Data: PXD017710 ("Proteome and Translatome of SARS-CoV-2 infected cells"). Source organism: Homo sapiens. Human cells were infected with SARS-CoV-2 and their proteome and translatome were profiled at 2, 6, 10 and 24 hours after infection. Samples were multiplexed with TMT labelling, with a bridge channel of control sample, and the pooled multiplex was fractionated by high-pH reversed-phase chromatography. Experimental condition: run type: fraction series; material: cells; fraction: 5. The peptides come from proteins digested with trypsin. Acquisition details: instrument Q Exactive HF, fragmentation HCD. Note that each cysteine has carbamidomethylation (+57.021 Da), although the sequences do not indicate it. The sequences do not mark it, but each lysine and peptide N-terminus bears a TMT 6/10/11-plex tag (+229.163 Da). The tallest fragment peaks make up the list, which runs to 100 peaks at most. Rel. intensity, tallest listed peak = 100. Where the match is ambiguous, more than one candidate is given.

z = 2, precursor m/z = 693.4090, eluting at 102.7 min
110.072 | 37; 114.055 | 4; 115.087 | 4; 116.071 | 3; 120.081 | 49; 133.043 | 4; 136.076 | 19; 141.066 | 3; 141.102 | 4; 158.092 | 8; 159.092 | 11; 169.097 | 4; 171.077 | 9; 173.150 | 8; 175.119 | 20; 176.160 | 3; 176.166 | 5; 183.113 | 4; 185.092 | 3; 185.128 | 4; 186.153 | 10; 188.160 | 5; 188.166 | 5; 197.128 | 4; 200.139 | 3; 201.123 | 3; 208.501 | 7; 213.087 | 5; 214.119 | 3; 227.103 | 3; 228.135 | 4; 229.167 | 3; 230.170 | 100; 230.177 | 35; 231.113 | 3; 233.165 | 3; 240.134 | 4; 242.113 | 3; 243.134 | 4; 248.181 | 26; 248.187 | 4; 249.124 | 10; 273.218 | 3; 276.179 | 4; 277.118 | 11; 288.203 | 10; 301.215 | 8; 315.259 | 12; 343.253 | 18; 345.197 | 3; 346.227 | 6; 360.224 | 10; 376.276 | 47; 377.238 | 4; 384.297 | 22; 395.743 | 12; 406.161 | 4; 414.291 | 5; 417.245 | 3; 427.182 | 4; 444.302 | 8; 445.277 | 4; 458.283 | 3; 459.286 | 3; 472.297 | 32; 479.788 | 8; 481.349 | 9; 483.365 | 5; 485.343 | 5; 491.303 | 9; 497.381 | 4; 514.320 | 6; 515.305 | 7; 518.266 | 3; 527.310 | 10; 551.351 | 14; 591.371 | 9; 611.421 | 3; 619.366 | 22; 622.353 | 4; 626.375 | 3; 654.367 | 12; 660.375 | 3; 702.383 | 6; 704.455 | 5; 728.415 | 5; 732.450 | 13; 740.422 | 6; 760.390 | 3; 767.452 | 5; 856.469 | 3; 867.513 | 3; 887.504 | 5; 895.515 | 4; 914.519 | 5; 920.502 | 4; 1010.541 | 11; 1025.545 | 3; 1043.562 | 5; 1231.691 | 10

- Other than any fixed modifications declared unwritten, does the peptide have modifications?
  The answer is no.

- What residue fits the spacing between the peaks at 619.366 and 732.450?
  The two peaks differ by 113.084; this matches leucine or isoleucine (L/I), residue mass 113.084.

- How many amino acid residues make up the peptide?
  Number of residues: 7.

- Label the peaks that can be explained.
  imm(F) (120.081), imm(Y) (136.076), tag ion (230.170), a(1) (315.259), b(1) (343.253), y(1) (376.276), a(2) (444.302), b(2) (472.297), y(2) (491.303), a(3) (591.371), b(3) (619.366), y(3) (654.367), a(4) (704.455), b(4) (732.450), y(4) (767.452), a(5) (867.513), b(5) (895.515), y(5) (914.519), b(6) (1010.541), y(6)-18 (1025.545), y(6) (1043.562)

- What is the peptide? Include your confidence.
  LEFLYDK
Probability: 99%